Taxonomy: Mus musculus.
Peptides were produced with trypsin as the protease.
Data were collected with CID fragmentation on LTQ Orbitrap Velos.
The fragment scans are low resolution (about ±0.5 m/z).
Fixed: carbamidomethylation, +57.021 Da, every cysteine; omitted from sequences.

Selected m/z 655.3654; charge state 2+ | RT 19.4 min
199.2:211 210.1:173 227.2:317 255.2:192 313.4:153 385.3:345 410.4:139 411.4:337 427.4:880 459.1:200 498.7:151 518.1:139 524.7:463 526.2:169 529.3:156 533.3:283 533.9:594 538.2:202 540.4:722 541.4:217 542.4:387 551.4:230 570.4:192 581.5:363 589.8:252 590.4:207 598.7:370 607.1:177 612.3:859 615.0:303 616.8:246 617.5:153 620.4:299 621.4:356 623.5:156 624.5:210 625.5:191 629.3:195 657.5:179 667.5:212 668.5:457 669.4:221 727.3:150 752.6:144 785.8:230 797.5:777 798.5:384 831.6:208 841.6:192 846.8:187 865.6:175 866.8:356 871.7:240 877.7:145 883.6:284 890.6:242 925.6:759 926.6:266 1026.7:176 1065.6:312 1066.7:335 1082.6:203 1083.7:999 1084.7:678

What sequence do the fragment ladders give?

The precursor ion at m/z 655.3654 carries charge 2+, so its neutral mass is 1308.716 Da.

The y ladder begins at 19.018 (water plus a proton) and is read from the C-terminus:
y2 313.4: +294.4 = a gap, perhaps F + F, or F + M(+15.99), or M + Y, or M(+15.99) + M(+15.99)
y3 427.4: +114.0 = N
y4 540.4: +113.0 = L/I
y5 668.5: +128.1 = K/Q
y6 797.5: +129.0 = E
y7 925.6: +128.1 = K/Q
y8 1026.7: +101.1 = T
y9 1083.7: +57.0 = G
Remaining mass between the last y ion and MH+: 226.0 = a gap, perhaps E + P, or L/I + L/I

b-ion ladder, read starting at the N-terminus, from a single proton (1.007):
b2 227.2: +226.2 = a gap, perhaps E + P, or L/I + L/I
b4 385.3: +158.1 = a gap, perhaps A + S, or G + T
b(n) 883.6: +498.3 = residues left unassigned
From the final b ion to the full peptide (MH+, water subtracted): 408.1 = residues left unassigned

That gives (226.2 Da)GT(K/Q)E(K/Q)LN(294.4 Da); these steps do not settle the rest. L stands for leucine or isoleucine, which have the same mass.

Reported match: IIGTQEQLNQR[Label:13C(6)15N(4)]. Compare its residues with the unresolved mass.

II accounts for the 226.2 gap (calc. 226.168).
QR[Label:13C(6)15N(4)] accounts for the 294.4 gap (calc. 294.168).
The whole peptide comes to 1308.703 Da, against 1308.716 measured.

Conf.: high
Assignments:
199.2  a2
227.2  b2
313.4  y2
385.3  b4
427.4  y3
540.4  y4
541.4  y4 13C
542.4  y9++
624.5  b6-H2O
668.5  y5
669.4  y5 13C
797.5  y6
798.5  y6 13C
865.6  b8-H2O
883.6  b8
925.6  y7
926.6  y7 13C
1026.7  y8
1083.7  y9
1084.7  y9 13C